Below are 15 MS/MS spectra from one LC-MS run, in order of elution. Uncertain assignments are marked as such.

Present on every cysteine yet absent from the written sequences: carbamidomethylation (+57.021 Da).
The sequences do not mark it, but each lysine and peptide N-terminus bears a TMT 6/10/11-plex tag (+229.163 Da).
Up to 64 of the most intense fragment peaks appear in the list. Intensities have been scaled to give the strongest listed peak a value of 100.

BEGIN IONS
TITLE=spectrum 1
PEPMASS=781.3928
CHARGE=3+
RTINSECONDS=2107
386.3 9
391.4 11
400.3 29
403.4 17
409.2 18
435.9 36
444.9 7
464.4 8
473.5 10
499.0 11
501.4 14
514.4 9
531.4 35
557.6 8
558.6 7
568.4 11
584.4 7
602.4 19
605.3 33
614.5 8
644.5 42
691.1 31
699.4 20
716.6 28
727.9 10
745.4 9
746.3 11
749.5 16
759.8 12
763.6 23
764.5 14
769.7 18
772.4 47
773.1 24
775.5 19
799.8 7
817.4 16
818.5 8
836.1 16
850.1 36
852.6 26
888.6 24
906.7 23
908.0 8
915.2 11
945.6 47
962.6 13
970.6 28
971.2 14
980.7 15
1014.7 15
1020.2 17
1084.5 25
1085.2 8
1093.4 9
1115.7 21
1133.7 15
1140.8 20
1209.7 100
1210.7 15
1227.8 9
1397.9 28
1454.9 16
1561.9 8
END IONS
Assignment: VTATNTAGST[-18.0106]SCQAHLQVER - weak / VTATNTAGS[-18.0106]TSCQAHLQVER - very weak / VTATNTAGSTS[-18.0106]CQAHLQVER - very weak
Marked peaks for the leading candidate:
y3 403.4
y4 531.4
y5 644.5
y6^2+ 391.4
y7 852.6
y8 980.7
y9 1140.8
y10 1227.8
y10^2+ 614.5
y12 1397.9
y13 1454.9
y13^2+ 727.9
y14^2+ 763.6
b3 501.4
b5 716.6
b6 817.4
b7 888.6
b7^2+ 444.9
b8 945.6
b10 1115.7
b13^2+ 746.3
b14 1561.9
b15^2+ 850.1
b16^2+ 906.7
b17^2+ 970.6
b18^2+ 1020.2
b19^2+ 1084.5
y3-17 386.3
y8-18 962.6
b4-18 584.4
b9-18 1014.7
b14-18^2+ 772.4
a3 473.5
y12^2+ or b5-17 699.4
precursor-18^3+ 775.5
b6 isotope 818.5

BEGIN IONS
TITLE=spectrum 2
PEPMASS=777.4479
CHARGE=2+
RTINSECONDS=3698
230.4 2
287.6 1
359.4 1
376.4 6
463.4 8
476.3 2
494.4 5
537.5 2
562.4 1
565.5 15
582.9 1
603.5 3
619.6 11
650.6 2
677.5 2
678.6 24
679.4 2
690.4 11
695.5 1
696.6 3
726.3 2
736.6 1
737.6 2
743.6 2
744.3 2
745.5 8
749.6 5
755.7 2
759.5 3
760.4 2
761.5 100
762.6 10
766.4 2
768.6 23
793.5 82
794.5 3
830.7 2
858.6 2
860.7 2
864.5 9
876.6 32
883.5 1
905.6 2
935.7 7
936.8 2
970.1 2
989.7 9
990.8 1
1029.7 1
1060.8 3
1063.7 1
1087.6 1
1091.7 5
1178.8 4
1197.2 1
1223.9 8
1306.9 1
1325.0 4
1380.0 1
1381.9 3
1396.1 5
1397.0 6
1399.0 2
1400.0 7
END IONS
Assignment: TYALN[+0.9840]AAGVSK - very strong
Mods: deamidation on N5; Share of listed intensity explained: 81%; Bond coverage: 9 of 10; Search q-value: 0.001
Marked peaks:
y1 376.4
y2 463.4
y4 619.6
y5 690.4
y6 761.5
y7 876.6
y8 989.7
y9 1060.8
y10 1223.9
b2 494.4
b3 565.5
b4 678.6
b5 793.5
b6 864.5
b7 935.7
b9 1091.7
b10 1178.8
y6-18 743.6
y10-18^2+ 603.5
a3 537.5
precursor-18^2+ 768.6
b4 isotope 679.4
y6 isotope 762.6
b5 isotope 794.5
b7 isotope 936.8
y8 isotope 990.8

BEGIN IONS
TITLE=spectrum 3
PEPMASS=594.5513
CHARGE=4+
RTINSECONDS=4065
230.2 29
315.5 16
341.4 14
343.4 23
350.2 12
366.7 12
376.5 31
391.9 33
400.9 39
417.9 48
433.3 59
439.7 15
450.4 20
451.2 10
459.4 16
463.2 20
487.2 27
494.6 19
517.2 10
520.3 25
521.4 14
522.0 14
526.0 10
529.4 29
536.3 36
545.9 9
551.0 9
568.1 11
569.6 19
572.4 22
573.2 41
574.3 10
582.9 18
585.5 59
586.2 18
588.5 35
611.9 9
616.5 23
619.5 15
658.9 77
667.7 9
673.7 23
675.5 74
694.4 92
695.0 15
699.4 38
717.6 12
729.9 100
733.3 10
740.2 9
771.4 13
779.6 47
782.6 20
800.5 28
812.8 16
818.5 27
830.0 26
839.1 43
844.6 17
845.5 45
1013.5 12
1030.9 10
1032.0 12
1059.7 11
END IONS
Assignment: ALDSTTVAAHESEIYCK and a sodium ion in place of a proton (+21.982 Da), position not fixed by the fragments - strong
Marked peaks:
y1 376.5
y2 536.3
y3 699.4
y8^2+ 658.9
y9^2+ 694.4
y10^2+ 729.9
y11^2+ 779.6
y11^3+ 520.3
b3 529.4
b6 818.5
b9 1059.7
b13^2+ 782.6
b14^2+ 839.1
b6-18 800.5
b4 or y14^3+ 616.5
y12^2+ or b14-18^2+ 830.0

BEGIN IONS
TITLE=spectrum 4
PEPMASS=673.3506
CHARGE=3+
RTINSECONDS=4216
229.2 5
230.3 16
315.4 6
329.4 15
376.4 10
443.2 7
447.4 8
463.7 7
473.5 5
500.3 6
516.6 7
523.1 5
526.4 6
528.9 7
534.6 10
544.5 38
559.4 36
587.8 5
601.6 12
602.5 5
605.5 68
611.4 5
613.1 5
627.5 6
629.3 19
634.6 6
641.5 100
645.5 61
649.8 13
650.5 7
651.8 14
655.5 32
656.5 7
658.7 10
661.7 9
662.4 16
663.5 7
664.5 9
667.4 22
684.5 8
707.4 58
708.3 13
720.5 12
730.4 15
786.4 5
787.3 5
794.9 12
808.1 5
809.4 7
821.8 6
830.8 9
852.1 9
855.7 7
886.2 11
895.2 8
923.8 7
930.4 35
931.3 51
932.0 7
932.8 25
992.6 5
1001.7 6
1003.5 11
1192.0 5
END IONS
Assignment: SIEYSPQLEDASAK and a sodium ion in place of a proton (+21.982 Da), position not fixed by the fragments - strong
Marked peaks:
y1 376.4
y2 447.4
y3 534.6
y5 720.5
y11^2+ 730.4
y12^2+ 794.9
b3 559.4
b5 809.4
b9^2+ 649.8
b10^2+ 707.4
y3-18 516.6
y4 or y9^2+ 605.5
precursor-18^3+ 667.4

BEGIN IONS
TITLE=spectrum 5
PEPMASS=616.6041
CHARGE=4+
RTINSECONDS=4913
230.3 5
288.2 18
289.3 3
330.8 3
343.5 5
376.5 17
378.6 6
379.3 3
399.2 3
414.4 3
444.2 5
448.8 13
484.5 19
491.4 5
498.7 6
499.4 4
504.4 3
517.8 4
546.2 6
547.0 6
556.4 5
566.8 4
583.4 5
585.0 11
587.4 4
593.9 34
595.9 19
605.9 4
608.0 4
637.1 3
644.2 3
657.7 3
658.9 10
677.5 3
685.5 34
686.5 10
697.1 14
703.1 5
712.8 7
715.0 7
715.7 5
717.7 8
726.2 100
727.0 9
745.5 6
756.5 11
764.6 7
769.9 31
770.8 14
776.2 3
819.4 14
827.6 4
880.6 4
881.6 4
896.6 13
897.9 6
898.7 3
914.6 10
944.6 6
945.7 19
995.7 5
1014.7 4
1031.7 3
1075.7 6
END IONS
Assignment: VGLGEAASVPGTVKPEDK with a sodium ion in place of a proton (+21.982 Da); the site is not settled - strong
Marked peaks:
y1 376.5
y2 491.4
y9^2+ 726.2
y9^3+ 484.5
y11^2+ 819.4
y13^3+ 593.9
b3 499.4
b4 556.4
b5 685.5
b6 756.5
b7 827.6
b8 914.6
y14-18^2+ 945.7
b8-18 896.6
b5 isotope 686.5

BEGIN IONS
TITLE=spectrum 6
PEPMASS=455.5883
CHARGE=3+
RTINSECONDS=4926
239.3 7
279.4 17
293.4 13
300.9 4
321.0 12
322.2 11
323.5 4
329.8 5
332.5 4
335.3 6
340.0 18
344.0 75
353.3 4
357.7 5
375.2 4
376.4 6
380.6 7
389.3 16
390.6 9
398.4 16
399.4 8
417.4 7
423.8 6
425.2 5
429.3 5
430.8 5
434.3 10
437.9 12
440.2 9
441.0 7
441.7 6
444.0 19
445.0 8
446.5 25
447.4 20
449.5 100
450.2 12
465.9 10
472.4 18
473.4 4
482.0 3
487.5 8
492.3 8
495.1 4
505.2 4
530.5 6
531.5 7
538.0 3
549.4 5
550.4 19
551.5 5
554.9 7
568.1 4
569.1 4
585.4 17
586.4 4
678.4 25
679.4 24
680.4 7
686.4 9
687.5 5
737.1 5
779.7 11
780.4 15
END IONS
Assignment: QNLTQDLFR isolated at M+1 - strong
Mods: only the fixed ones; Share of listed intensity explained: 41%; Bond coverage: 4 of 8; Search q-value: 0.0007
Marked peaks:
y4 550.4
y5 678.4
y5^2+ 340.0
y6^2+ 390.6
b2 472.4
b3 585.4
b4 686.4
b4^2+ 344.0
precursor-18^3+ 449.5
b2 isotope 473.4
y4 isotope 551.5
b4 isotope 687.5

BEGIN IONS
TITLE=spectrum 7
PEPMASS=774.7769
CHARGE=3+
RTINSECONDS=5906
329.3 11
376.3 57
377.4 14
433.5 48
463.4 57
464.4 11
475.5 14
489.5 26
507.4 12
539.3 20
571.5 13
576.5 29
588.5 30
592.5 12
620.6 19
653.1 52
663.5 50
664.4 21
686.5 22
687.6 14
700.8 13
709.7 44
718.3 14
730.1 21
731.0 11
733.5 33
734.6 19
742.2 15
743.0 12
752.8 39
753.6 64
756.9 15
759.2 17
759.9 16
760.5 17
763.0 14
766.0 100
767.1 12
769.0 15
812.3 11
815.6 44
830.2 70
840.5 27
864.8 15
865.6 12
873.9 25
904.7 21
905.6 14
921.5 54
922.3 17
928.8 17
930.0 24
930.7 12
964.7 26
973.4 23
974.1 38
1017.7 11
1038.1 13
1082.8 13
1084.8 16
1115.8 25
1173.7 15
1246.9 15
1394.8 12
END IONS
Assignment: AEAGQPGHVVELQLSLSK isolated at M+1 - very strong
Mods: only the fixed ones; Share of listed intensity explained: 40%; Bond coverage: 10 of 17; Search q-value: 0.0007
Marked peaks:
y1 376.3
y2 463.4
y3 576.5
y4 663.5
y6 904.7
y7 1017.7
b5 686.5
b7 840.5
b8^2+ 489.5
b10^2+ 588.5
b11^2+ 653.1
b12^2+ 709.7
b14^2+ 830.2
b16^2+ 930.0
b17-18^2+ 964.7
b15^2+ or y14-18^2+ 873.9
y1 isotope 377.4
y2 isotope 464.4
y4 isotope 664.4
y6 isotope 905.6

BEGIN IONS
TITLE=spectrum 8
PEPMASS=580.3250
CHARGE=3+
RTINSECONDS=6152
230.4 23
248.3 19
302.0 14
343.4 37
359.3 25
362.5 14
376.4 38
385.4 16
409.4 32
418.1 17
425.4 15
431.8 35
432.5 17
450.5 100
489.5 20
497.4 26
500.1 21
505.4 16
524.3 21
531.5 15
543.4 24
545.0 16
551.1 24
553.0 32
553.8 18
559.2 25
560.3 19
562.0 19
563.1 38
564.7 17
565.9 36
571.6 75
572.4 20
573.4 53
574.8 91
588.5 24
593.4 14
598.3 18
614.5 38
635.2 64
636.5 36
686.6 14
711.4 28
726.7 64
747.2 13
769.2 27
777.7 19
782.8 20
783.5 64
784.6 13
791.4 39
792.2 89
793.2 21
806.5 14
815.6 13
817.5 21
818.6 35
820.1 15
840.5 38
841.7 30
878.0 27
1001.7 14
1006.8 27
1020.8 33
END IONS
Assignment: EIAAPELEPLHLR with a sodium ion in place of a proton (+21.982 Da); the site is not settled - strong
Marked peaks:
y3 425.4
y5 635.2
y7^2+ 450.5
y9^2+ 563.1
b1 359.3
b3 543.4
b4 614.5
b5 711.4
b6 840.5
b8^2+ 553.0
b11^2+ 726.7
b12^2+ 782.8

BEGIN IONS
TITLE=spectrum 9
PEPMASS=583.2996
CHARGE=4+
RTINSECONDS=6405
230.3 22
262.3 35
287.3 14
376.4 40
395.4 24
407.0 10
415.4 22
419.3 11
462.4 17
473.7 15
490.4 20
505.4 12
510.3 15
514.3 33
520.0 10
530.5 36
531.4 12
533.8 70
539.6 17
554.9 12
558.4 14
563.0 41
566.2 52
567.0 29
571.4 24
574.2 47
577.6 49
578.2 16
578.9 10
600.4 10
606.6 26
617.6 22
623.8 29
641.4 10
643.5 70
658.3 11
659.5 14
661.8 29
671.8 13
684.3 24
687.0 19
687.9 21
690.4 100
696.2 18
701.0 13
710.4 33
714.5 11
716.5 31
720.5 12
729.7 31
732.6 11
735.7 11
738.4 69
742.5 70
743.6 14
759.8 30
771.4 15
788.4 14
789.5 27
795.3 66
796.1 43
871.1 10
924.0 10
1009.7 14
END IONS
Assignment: unassigned

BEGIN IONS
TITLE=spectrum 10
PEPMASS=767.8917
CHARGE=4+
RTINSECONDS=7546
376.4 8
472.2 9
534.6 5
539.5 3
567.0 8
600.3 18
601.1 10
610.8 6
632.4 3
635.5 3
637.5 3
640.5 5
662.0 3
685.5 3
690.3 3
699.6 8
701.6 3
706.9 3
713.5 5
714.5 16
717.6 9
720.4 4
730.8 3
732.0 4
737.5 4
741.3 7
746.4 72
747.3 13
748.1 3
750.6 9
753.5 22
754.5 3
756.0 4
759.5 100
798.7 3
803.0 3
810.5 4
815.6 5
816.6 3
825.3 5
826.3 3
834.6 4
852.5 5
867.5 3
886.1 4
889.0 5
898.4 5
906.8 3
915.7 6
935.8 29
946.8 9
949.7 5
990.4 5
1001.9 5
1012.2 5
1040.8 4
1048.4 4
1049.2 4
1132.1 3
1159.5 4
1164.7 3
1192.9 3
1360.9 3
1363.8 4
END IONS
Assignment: not identified

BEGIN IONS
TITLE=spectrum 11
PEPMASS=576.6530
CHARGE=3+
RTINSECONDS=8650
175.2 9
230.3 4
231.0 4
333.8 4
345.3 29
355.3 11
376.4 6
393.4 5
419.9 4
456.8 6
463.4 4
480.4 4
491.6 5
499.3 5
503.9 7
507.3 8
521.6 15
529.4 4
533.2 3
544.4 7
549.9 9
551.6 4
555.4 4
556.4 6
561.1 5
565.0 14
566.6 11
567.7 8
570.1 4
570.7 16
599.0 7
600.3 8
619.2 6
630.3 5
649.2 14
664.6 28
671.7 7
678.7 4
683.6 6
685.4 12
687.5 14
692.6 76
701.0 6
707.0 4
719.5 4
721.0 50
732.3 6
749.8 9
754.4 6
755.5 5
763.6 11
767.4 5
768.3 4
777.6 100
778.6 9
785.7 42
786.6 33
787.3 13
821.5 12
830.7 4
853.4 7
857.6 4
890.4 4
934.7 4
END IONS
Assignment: DYGVLLESAGIALR + a sodium ion in place of a proton (+21.982 Da) (site open) - strong
Marked peaks:
y1 175.2
y5 529.4
y7 687.5
y8^2+ 419.9
y13^2+ 692.6
b1 345.3
b4 664.6
b7^2+ 521.6
b8^2+ 565.0
b11^2+ 685.4
b12^2+ 721.0
y8-17 821.5
a2 480.4
b5 or b13^2+ 777.6
precursor-18^3+ 570.7

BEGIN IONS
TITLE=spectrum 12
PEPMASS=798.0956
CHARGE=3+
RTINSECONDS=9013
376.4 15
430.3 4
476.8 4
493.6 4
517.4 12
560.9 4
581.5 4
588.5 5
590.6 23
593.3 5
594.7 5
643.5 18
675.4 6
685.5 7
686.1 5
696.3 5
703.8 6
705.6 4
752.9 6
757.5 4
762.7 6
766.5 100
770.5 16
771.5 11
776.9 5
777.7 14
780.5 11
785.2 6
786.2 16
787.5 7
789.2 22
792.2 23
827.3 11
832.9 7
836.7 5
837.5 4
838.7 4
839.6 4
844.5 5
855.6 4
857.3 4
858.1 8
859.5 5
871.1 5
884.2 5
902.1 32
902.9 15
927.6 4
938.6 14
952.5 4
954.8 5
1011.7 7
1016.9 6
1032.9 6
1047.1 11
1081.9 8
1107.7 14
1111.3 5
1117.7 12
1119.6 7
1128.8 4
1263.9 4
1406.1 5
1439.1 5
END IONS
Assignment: ASEAPLPPDSLNIMDITK with a sodium ion in place of a proton (+21.982 Da); the site is not settled - weak
Marked peaks:
y1 376.4
y3 590.6
y4 705.6
y5 836.7
y9 1263.9
y15^2+ 938.6
b3 517.4
b4 588.5
b5 685.5
b14^2+ 844.5
b15^2+ 902.1
y12-18^2+ 789.2
b6-18 780.5
precursor-18^3+ 792.2

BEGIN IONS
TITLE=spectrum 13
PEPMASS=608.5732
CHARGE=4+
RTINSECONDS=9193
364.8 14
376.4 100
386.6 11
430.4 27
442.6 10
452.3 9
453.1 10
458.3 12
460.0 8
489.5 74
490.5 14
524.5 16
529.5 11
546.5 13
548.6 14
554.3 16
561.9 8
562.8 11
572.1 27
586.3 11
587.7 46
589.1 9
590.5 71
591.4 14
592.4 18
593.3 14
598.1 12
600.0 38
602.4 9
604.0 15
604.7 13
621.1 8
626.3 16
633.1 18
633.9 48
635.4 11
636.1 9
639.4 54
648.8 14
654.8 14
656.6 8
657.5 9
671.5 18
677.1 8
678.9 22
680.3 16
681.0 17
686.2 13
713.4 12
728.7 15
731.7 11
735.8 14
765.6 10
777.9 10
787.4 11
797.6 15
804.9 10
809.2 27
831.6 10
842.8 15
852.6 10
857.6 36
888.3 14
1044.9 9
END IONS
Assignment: LDAQASFLSEELAAQTIK, carrying a calcium ion in place of two protons (+37.947 Da) at an undetermined site - strong
Marked peaks:
y1 376.4
y2 489.5
y3 590.5
y9^2+ 635.4
y10^2+ 678.9
y11^2+ 735.8
y12^2+ 809.2
y13^2+ 852.6
y14^2+ 888.3
b2 458.3
b3 529.5
b4 657.5
b5 728.7
b14^2+ 857.6
b4-18 639.4
a2 430.4
y2 isotope 490.5
y3 isotope 591.4

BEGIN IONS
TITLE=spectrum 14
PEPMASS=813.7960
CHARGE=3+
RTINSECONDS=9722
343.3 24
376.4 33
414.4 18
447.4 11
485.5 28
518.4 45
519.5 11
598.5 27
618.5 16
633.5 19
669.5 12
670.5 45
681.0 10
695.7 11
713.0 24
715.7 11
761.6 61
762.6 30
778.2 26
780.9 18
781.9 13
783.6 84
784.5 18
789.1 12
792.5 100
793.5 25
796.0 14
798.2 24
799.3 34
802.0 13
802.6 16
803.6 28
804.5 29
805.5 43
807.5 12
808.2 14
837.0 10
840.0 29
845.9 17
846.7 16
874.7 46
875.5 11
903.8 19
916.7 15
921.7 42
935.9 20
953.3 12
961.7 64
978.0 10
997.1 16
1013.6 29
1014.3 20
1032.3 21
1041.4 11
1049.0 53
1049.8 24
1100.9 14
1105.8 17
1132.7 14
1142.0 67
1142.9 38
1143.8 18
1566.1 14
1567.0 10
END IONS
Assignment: no confident match

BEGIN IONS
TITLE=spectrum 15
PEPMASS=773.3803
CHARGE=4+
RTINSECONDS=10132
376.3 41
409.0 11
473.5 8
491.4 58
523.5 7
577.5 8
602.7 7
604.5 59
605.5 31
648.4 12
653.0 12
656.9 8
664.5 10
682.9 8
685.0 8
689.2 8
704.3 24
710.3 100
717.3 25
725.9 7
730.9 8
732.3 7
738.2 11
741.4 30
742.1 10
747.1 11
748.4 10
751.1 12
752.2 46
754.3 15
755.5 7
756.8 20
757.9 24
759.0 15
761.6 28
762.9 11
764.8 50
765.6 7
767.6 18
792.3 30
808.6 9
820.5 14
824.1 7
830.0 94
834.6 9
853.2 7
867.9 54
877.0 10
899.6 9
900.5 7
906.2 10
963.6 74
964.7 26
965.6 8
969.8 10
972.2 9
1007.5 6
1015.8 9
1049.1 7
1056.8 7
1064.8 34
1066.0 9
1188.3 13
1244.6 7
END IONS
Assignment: AM[+15.9949]LSWEPPLEDGGSEITNYIIDK and a potassium ion in place of a proton (+37.956 Da), position not fixed by the fragments - weak
Marked peaks:
y1 376.3
y2 491.4
y3 604.5
y11^2+ 741.4
y17^2+ 1064.8
b4 648.4
b6 963.6
b17^2+ 1049.1
y3 isotope 605.5
b6 isotope 964.7

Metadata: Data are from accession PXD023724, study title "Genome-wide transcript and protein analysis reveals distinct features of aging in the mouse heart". The biological material was derived from Mus musculus. Cross-sectional aging study of hearts from genetically diverse Diversity Outbred mice at 6, 12 and 18 months of age, combining transcriptome and TMT proteome data to find age-related changes and genetic loci modulating them. Ten mice of mixed age and sex were labelled per TMT 10-plex batch, and each batch was fractionated. Sample conditions: strain: Diversity Outbred; material: heart; mixed in run: 10 mice of ages 6, 12 and 18 months, both sexes. The enzyme used for digestion was trypsin. The instrument in this experiment was Orbitrap Fusion; ions were fragmented by CID. Fragment tolerance: 0.5 m/z.